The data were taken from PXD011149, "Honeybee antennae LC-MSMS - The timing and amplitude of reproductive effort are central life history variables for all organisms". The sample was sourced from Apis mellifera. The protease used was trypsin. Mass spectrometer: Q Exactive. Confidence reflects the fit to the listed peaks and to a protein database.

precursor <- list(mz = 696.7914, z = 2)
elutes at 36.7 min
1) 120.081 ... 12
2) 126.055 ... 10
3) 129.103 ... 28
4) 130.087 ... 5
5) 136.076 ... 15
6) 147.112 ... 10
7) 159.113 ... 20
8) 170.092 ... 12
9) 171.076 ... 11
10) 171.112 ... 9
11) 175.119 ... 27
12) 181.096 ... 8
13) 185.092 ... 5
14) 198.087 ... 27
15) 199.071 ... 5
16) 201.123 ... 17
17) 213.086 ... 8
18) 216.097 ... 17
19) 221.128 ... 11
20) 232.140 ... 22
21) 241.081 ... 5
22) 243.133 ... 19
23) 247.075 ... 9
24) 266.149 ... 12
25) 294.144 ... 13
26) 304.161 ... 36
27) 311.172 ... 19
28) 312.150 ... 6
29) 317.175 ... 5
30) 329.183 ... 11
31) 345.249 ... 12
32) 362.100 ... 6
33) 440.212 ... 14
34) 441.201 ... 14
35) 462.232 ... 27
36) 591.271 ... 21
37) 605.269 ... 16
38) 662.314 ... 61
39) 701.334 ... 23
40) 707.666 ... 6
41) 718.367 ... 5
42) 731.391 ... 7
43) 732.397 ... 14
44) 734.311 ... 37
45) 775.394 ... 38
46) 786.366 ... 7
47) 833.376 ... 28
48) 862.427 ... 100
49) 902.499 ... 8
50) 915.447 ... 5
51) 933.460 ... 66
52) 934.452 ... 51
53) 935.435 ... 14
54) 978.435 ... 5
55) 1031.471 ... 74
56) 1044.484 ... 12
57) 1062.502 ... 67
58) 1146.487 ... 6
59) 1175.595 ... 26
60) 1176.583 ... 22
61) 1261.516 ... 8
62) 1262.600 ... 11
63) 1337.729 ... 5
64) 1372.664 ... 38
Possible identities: {"MDDPTVEWDER": "99%"}
Calculated monoisotopic mass: 1391.5663 Da; Explained intensity: 19%; Backbone bonds with an ion: 8 of 10; Source protein: Eukaryotic peptide chain release factor GTP-binding subunit ERF3A (LOC413943, A0A7M7R765); Protein positions: 322-332; Taxon: Apis mellifera
Fragment matches:
| m/z | ion |
|---|---|
| 175.119 | y1 |
| 247.075 | b2 |
| 304.161 | y2 |
| 362.100 | b3 |
| 605.269 | y4 |
| 734.311 | y5 |
| 833.376 | y6 |
| 1031.471 | y8 |
| 1146.487 | y9 |
| 1261.516 | y10 |
Probably co-isolated: QSLEASLAETEGR, 2+, precursor 695.84. Ions: b2 216.097, y2 232.140, b3 329.183, y4 462.232, y5 591.271, y7 775.394, y8 862.427, y9 933.460, y10 1062.502